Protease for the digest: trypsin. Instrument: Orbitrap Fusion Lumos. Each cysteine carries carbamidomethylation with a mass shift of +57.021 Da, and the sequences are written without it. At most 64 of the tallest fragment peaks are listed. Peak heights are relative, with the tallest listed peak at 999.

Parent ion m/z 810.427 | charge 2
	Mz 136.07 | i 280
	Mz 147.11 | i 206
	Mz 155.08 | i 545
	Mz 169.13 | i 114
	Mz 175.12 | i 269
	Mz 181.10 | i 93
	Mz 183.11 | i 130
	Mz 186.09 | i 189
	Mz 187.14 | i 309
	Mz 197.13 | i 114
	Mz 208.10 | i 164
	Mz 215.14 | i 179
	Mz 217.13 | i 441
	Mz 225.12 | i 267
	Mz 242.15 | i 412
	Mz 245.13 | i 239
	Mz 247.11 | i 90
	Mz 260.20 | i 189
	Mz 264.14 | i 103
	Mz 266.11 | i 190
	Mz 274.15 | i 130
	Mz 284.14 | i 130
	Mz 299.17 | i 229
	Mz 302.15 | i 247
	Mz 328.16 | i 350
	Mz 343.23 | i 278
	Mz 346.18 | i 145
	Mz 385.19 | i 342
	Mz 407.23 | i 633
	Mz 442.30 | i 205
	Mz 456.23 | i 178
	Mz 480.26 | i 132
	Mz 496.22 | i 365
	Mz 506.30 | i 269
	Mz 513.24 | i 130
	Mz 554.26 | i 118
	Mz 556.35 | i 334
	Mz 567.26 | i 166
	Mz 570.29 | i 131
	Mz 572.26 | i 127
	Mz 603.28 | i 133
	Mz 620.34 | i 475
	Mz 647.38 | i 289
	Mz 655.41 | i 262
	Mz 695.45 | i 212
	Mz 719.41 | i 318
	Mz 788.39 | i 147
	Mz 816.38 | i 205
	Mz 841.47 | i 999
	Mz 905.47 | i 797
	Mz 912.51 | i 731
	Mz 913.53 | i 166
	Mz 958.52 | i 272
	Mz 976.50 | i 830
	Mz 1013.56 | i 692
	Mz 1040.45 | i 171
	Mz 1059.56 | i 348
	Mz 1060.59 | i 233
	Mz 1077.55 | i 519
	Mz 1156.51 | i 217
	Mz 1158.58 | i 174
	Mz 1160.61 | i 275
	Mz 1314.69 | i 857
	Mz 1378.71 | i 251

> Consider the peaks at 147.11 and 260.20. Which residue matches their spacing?
The gap is 113.09, which matches leucine or isoleucine (L/I), residue mass 113.08.

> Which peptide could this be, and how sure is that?
LQGPFTAGEVNVM[Oxidation]LK
Probability correct: 0.99
Other contenders: none

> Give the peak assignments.
ion	m/z
y8-CH4SO	841.47
y9	976.50
y8	905.47
y9-CH4SO	912.51
y10-CH4SO	1013.56
y3	407.23
y10	1077.55
y5	620.34
b2	242.15
y10-H2O	1059.56
y5-CH4SO	556.35
y6	719.41
y3-CH4SO	343.23
y4	506.30
b2-NH3	225.12
y6-CH4SO	655.41
y13	1378.71
GPF internal	302.15
b3	299.17
y1	147.11
y4-CH4SO	442.30
y2	260.20

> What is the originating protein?
glycerol-3-phosphate dehydrogenase (NAD(+)) (g.23987, A0A1B6GVS0, Cuerna arida), residues 108 to 122; the same sequence is also encoded elsewhere (other genes: 2).

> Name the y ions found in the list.
y1, y2, y3, y4, y5, y6, y8, y9, y10 and y13.

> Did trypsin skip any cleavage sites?
Missed sites: 0.